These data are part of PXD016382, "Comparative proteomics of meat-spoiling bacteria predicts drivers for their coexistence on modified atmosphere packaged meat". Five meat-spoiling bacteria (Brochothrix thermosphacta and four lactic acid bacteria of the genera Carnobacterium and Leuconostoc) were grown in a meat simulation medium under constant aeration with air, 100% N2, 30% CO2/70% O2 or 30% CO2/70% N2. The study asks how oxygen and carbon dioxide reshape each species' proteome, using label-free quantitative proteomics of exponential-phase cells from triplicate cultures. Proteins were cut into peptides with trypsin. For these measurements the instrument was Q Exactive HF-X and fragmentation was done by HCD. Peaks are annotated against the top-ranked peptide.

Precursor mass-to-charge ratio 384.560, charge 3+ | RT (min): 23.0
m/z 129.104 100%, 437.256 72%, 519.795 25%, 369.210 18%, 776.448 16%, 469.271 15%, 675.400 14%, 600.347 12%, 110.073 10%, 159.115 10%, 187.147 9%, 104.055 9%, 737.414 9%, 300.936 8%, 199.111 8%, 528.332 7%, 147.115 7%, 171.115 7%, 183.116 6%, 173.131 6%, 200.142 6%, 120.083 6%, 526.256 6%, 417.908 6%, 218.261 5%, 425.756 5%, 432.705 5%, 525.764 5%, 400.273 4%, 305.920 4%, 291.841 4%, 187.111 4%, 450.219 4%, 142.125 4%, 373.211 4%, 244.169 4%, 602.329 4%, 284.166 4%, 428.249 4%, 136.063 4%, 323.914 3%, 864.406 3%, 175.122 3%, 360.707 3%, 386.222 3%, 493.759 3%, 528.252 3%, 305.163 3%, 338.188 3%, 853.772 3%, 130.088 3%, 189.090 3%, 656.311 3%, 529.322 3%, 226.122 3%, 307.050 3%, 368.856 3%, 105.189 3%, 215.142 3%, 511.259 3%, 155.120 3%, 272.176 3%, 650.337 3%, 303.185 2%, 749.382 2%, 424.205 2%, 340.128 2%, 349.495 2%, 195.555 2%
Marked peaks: 129.104 y1-H2O, 519.795 y9^2+, 369.210 y6^2+, 469.271 y8^2+, 600.347 y5, 110.073 Imm-H, 187.147 a2, 737.414 y6, 147.115 y1, 425.756 y7^2+, 187.111 y3^2+, 373.211 y3, 284.166 b3-H2O, 338.188 int SLH, 130.088 y1-NH3, 529.322 y4, 215.142 b2
Best candidate: LTSLHARPEK
Certainty: almost certain, 99%
Close rivals: none
Modified residues: none; Theoretical neutral mass: 1150.6459 Da; Matched intensity: 43%; Bond coverage: 8 of 9; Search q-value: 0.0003; Order not shown by the fragments: P8-E9